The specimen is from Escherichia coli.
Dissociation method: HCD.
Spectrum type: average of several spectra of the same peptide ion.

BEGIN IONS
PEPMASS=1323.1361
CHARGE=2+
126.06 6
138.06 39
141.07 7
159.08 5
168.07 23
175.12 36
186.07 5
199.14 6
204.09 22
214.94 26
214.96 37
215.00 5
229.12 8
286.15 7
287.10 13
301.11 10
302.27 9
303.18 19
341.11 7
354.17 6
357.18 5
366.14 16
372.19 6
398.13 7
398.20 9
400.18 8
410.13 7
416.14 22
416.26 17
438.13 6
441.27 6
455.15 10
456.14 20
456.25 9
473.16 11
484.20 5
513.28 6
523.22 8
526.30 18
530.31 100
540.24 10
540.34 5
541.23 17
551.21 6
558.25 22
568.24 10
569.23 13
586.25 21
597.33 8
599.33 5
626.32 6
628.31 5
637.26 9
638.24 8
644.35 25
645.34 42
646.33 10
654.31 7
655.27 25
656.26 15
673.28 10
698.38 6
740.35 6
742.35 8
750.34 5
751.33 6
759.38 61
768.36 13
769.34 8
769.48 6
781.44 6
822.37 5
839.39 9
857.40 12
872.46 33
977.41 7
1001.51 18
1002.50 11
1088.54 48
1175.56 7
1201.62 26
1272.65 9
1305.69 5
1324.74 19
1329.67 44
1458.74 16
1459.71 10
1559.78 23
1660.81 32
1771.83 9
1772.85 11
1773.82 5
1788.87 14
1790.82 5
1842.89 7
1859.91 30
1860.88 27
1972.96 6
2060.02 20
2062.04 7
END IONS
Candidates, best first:
1. NAN[+0.9840]DGISLAQTTEGALSEINN[+0.9840]NLQR, probability 65%
2. N[+0.9840]ANDGISLAQTTEGALSEINN[+0.9840]NLQR, probability 20%
3. NAN[+0.9840]DGISLAQTTEGALSEIN[+0.9840]NNLQR, probability 10%
Localization is not certain.
Interpreted peaks, taking the likeliest candidate:
- y4, 530.31
- y6, 759.38
- y9, 1088.54
- y12, 1329.67
- y5, 645.34
- y1, 175.12
- y7, 872.46
- y15, 1660.81
- y17, 1859.91
- y10, 1201.62
- b7-H2O, 655.27
- y14, 1559.78
- a6, 558.25
- b4, 416.14
- b6, 586.25
- y19, 2060.02
- b5-NH3, 456.14
- y2, 303.18
- y8, 1001.51
- y3, 416.26
- y13, 1458.74
- b7-NH3, 656.26
- y16, 1788.87
- b6-NH3, 569.23
- b8-H2O, 768.36
- b9, 857.40
- b5, 473.16
- y8 iso1, 1002.50
- y16-NH3 iso1, 1772.85
- b5-H2O, 455.15
- b6-H2O, 568.24
- b3, 301.11
- b7, 673.28
- y5 iso1, 646.33
- y11, 1272.65
- b9-H2O, 839.39
- y16-NH3, 1771.83
- b8-NH3, 769.34
- y6-NH3, 742.35
- b4-H2O, 398.13
- y2-NH3, 286.15
- y17-NH3, 1842.89
- y4-NH3, 513.28
- b18, 1773.82
- internal EIN, 357.18
- y5-NH3, 628.31